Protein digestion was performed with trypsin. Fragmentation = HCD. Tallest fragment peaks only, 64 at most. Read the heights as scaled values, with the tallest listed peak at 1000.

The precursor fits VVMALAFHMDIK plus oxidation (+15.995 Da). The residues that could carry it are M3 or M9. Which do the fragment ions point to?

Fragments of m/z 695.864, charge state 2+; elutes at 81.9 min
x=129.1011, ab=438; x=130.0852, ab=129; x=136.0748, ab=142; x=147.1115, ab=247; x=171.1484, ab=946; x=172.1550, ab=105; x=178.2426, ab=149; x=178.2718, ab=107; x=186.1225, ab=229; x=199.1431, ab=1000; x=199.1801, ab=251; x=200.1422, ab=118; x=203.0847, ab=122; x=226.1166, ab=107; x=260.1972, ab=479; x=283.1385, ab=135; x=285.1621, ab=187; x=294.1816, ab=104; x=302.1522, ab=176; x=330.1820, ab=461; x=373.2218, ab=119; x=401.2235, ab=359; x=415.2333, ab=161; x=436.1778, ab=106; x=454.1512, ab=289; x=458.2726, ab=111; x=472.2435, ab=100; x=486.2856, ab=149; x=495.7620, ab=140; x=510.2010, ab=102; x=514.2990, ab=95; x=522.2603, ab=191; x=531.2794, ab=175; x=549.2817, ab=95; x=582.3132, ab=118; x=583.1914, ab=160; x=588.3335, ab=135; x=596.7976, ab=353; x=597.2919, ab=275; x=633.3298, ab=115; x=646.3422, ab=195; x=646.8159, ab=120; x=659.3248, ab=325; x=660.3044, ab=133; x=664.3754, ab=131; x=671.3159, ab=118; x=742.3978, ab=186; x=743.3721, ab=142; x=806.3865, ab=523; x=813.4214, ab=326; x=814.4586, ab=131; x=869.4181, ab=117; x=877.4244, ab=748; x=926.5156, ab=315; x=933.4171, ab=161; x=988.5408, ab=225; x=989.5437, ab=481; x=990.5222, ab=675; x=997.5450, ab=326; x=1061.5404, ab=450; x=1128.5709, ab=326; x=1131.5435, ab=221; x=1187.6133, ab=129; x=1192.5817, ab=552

Fits M9, not M3: y(6) at 806.3865, y(7) at 877.4244 and y(8) at 990.5222. site: M9 | peptide: VVMALAFHM[+15.9949]DIK.

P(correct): 0.99
Peak assignments:
129.1011 → y(1)-18
130.0852 → y(1)-17
147.1115 → y(1)
171.1484 → a(2)
199.1431 → b(2)
203.0847 → int(MA)
260.1972 → y(2)
302.1522 → int(VMA)
330.1820 → b(3)
401.2235 → b(4)
495.7620 → y(8)(2+)
514.2990 → b(5)
522.2603 → y(4)
531.2794 → y(9)(2+)
596.7976 → y(10)(2+)
646.3422 → y(11)(2+)
659.3248 → y(5)
806.3865 → y(6)
813.4214 → y(7)-64
877.4244 → y(7)
926.5156 → y(8)-64
990.5222 → y(8)
997.5450 → y(9)-64
1061.5404 → y(9)
1131.5435 → b(10)
1192.5817 → y(10)